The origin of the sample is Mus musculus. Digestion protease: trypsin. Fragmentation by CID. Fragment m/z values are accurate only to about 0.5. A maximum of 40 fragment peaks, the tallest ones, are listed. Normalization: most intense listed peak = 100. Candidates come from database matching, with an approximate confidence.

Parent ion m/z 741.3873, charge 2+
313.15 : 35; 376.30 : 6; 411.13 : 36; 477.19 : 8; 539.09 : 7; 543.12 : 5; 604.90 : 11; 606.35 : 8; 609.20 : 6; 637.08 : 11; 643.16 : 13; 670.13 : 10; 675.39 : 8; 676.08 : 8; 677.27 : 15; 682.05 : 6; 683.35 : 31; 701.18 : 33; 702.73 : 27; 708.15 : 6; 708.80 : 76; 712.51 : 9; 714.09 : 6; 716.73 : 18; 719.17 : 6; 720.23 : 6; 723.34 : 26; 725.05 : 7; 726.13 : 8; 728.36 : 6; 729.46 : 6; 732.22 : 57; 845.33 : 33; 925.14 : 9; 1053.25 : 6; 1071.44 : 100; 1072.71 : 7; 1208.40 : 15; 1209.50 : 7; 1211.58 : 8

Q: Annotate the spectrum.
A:
- y1, 376.30
- y2, 477.19
- y3, 606.35
- y4, 677.27
- y6, 845.33
- y8, 1071.44
- b1, 411.13
- b3, 637.08
- b3-H3PO4, 539.09
- a3, 609.20
- p-H2O++, 732.22

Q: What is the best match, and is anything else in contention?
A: [TMT6plex]-T[Phospho]PEPAAETK[TMT6plex], confident, 99%

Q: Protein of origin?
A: Msx2-interacting protein (Spen, Q62504), residues 1634 to 1642.

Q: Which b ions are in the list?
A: b1 and b3.